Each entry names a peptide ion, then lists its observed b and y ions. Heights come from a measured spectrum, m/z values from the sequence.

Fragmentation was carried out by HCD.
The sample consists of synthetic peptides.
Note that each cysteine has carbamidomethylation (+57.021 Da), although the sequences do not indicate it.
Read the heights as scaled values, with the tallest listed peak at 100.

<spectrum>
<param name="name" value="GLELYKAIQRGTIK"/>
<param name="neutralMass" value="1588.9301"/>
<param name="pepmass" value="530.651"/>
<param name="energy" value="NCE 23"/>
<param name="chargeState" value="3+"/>
<masses>147.113 171.113 300.155 443.777 507.825 589.356 645.898 710.420 722.420</masses>
<heights>15.8 42.1 21.1 5.3 15.8 47.4 52.6 100.0 15.8</heights>
<assignment>"y1" "b2" "b3" "y8 2+" "y9 2+" "y10 2+" "y11 2+" "y12 2+" "b13 2+"</assignment>
</spectrum>

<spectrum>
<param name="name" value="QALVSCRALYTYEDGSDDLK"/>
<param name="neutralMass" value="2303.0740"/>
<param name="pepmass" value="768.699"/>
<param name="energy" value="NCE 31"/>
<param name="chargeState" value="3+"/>
<masses>147.113 200.103 260.197 313.187 375.224 443.732 490.251 577.283 634.304 749.331 823.389 878.374 903.404 946.920 996.454 999.540 1041.437 1052.996 1088.515 1142.485 1305.548</masses>
<heights>59.7 53.7 100.0 52.2 32.8 4.5 14.9 19.4 94.0 80.6 6.0 74.6 14.9 95.5 46.3 14.9 59.7 74.6 13.4 43.3 23.9</heights>
<assignment>"y1" "b2" "y2" "b3" "y3" "b8 2+" "y4" "y5" "y6" "y7" "y14 2+" "y8" "y15 2+" "y16 2+" "y17 2+" "b9" "y9" "y18 2+" "y19 2+" "y10" "y11"</assignment>
</spectrum>

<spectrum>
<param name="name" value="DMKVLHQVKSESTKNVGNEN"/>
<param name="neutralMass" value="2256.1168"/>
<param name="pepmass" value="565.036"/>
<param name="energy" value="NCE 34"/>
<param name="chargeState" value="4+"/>
<masses>133.061 247.075 262.103 362.694 375.170 426.723 432.564 474.238 476.258 537.956 540.305 575.970 583.821 587.322 608.993 628.000 648.342 666.014 691.858 703.350 709.028 724.381 742.382 806.430 852.440 863.451 941.496 951.508</masses>
<heights>100.0 4.0 3.0 5.0 3.0 11.0 1.0 11.0 5.0 3.0 4.0 5.0 2.0 11.0 2.0 8.0 4.0 5.0 1.0 3.0 1.0 6.0 4.0 2.0 2.0 2.0 2.0 3.0</heights>
<assignment>"y1" "b2" "y2" "b6 2+" "b3" "b7 2+" "b11 3+" "b4" "b8 2+" "b14 3+" "b9 2+" "b15 3+" "b10 2+" "b5" "b16 3+" "b17 3+" "b11 2+" "b18 3+" "b12 2+" "y13 2+" "b19 3+" "b6" "b13 2+" "b14 2+" "b7" "b15 2+" "b17 2+" "b8"</assignment>
</spectrum>

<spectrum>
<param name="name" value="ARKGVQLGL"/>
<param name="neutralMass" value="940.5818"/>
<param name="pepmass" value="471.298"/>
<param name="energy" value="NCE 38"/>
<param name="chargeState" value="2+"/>
<masses>132.102 189.123 207.135 228.146 256.669 302.207 320.698 356.240 377.240 405.751 413.262 512.330 640.389 753.473 810.494</masses>
<heights>42.0 52.0 2.0 17.0 5.0 6.0 7.0 8.0 4.0 3.0 16.0 31.0 100.0 11.0 19.0</heights>
<assignment>"y1" "y2" "b4 2+" "b2" "b5 2+" "y3" "b6 2+" "b3" "b7 2+" "b8 2+" "b4" "b5" "b6" "b7" "b8"</assignment>
</spectrum>

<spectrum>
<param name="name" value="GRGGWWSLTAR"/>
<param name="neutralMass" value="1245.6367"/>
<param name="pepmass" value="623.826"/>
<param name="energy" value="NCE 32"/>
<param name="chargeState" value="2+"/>
<masses>175.119 214.130 246.156 271.151 328.173 347.204 394.185 460.288 514.252 536.770 547.320 595.315 700.331 733.399 787.363 900.448 919.478 976.500 1001.495 1033.521 1072.532</masses>
<heights>100.0 42.0 15.0 6.0 3.0 19.0 9.0 16.0 11.0 3.0 65.0 11.0 22.0 72.0 30.0 37.0 18.0 21.0 22.0 93.0 36.0</heights>
<assignment>"y1" "b2" "y2" "b3" "b4" "y3" "b7 2+" "y4" "b5" "b10 2+" "y5" "y10 2+" "b6" "y6" "b7" "b8" "y7" "y8" "b9" "y9" "b10"</assignment>
</spectrum>

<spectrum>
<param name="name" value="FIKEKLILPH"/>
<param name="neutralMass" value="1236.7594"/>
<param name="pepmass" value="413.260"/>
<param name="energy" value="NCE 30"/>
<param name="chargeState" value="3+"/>
<masses>156.077 253.130 261.160 296.694 323.700 366.214 380.242 436.784 479.298 489.311 518.297 545.853 592.382 646.392 720.477 759.476 849.519</masses>
<heights>59.0 100.0 7.0 3.0 4.0 18.0 9.0 4.0 16.0 48.0 12.0 16.0 9.0 6.0 6.0 6.0 6.0</heights>
<assignment>"y1" "y2" "b2" "y5 2+" "b5 2+" "y3" "b6 2+" "b7 2+" "y4" "y8 2+" "b4" "y9 2+" "y5" "b5" "y6" "b6" "y7"</assignment>
</spectrum>